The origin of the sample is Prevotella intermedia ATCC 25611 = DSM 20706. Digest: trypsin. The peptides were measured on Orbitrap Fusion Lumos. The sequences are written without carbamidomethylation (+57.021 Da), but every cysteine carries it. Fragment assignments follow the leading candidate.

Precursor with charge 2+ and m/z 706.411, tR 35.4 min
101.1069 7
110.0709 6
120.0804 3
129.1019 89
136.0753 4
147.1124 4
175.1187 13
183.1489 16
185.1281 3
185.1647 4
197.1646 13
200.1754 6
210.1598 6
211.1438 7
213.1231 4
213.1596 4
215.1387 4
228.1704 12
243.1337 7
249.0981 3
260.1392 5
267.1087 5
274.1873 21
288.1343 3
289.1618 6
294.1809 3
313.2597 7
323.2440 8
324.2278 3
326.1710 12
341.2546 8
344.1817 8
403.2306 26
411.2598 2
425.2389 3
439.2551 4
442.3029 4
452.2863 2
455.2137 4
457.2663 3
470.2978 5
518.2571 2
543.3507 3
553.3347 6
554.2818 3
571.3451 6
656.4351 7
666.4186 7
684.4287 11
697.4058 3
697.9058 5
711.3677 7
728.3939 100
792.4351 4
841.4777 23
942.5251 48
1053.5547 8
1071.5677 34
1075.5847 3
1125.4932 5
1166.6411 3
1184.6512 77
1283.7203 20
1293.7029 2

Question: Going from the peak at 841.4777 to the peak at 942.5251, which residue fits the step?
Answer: Gap of 101.0474 observed, consistent with residue mass 101.0477 for threonine (T).

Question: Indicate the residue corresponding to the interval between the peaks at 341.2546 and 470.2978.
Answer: For a gap of 129.0432, the match is glutamate (E), with residue mass 129.0426.

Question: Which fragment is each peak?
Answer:
175.1187 y1 +R
274.1873 y2 +V
403.2306 y3 +E
518.2571 y4 +D
728.3939 y6 +PL
841.4777 y7 +I
942.5251 y8 +T
1071.5677 y9 +E
1184.6512 y10 +L
1283.7203 y11 +V
228.1704 b2 +KV
341.2546 b3 +L
470.2978 b4 +E
571.3451 b5 +T
684.4287 b6 +I
711.3677 y6-NH3
1053.5547 y9-H2O
1166.6411 y10-H2O
210.1598 b2-H2O
211.1438 b2-NH3
323.2440 b3-H2O
324.2278 b3-NH3
452.2863 b4-H2O
553.3347 b5-H2O
666.4186 b6-H2O
101.1069 a1
200.1754 a2
313.2597 a3
442.3029 a4
543.3507 a5
656.4351 a6
697.4058 p-H2O^2+
185.1647 internal VL-CO
213.1596 internal VL
215.1387 internal TI
243.1337 internal LE
326.1710 internal PLD
344.1817 internal LET
439.2551 internal IPLD
455.2137 internal PLDE
457.2663 internal LETI
554.2818 internal PLDEV
697.9058 p-H2O^2+ 13C

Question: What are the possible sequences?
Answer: KVLETIPLDEVR
Posterior probability: 99%

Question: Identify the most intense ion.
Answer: It is y6 at m/z 728.3939: the last 6 residues (PLDEVR), charge 1+.

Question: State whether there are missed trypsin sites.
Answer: Missed after K1; count 1.